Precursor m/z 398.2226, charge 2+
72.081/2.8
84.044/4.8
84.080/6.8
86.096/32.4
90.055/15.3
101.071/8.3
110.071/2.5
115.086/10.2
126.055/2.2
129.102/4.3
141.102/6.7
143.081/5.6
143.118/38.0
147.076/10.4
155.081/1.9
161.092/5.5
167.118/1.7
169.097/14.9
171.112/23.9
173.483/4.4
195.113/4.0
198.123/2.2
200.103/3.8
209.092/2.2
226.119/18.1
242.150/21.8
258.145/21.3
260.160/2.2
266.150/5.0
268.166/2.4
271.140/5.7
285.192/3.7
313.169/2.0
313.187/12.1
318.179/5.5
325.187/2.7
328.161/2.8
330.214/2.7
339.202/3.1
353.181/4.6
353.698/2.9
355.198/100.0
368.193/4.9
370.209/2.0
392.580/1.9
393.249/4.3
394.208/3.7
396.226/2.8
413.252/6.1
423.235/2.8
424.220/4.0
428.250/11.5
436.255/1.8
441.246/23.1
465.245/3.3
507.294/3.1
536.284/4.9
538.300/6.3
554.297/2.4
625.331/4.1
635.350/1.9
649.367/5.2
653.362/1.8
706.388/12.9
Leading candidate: GLAAQPPAA
Assignment confidence: 99%
Formula: C35H58N10O11
Cleavages seen: 7 of 8
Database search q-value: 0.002
Neutral mass: 794.431 Da
Explained peaks:
355.198: y(4)
143.118: a(2)
86.096: immonium L/I
171.112: b(2)
441.246: b(5)
242.150: b(3)
258.145: y(3)
226.119: internal QP
90.055: y(1)
169.097: internal PA
706.388: b(8)
313.187: b(4)
101.071: immonium Q
141.102: internal PA-CO
538.300: b(6)
413.252: a(5)
271.140: internal AAQ
143.081: y(2)-H2O
161.092: y(2)
266.150: internal PPA
368.193: internal AAQP
84.044: immonium Q-NH3
625.331: y(7)
195.113: internal PP
424.220: b(5)-NH3
200.103: internal AQ
394.208: internal AQPP
285.192: a(4)
423.235: b(5)-H2O
554.297: y(6)
198.123: internal QP-CO
635.350: b(7)
167.118: internal PP-CO

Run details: Source organism: Homo sapiens. No protease step here; the peptides were measured undigested. Data acquired on Orbitrap Fusion.